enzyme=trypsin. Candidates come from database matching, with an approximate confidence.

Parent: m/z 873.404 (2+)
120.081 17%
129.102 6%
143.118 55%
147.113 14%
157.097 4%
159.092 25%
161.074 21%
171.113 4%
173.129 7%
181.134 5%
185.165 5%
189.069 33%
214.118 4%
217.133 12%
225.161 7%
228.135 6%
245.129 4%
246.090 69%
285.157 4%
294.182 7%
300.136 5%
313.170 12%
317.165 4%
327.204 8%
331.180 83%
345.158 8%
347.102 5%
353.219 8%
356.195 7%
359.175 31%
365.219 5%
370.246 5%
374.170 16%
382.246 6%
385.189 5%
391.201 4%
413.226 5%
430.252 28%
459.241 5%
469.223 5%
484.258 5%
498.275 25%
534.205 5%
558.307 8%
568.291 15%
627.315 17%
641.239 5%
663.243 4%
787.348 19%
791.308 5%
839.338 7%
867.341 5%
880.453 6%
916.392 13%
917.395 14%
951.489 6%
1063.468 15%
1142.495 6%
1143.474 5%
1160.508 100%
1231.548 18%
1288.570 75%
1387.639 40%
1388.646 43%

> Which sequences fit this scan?
GMGIVGAPFEC[+57.0215]EGFFK, 99%

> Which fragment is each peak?
immonium F = 120.081; y1-H2O = 129.102; internal-GI-CO = 143.118; y1 = 147.113; internal-VG = 157.097; a2 = 161.074; internal-GI = 171.113; b2 = 189.069; internal-PF-CO = 217.133; internal-VGA = 228.135; internal-PF = 245.129; b3 = 246.090; y2 = 294.182; internal-GIVG = 327.204; a4 = 331.180; internal-C[+57.0215]EG = 347.102; b4 = 359.175; internal-PFE = 374.170; y4 = 498.275; internal-PFEC[+57.0215] = 534.205; b7-H2O = 568.291; y5 = 627.315; internal-PFEC[+57.0215]E = 663.243; y6 = 787.348; y7 = 916.392; y7 iso1 = 917.395; y8 = 1063.468; y9-H2O = 1142.495; y9-NH3 = 1143.474; y9 = 1160.508; y10 = 1231.548; y11 = 1288.570; y12 = 1387.639; y12 iso1 = 1388.646

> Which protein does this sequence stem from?
Uncharacterized protein (DD751_04185, A0A496H775, Helicobacter pylori), residues 51 to 66 (not unique: other genes encoding it, 7).

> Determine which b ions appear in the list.
b2, b3 and b4.

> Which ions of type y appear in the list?
y1, y2, y4, y5, y6, y7, y8, y9, y10, y11 and y12.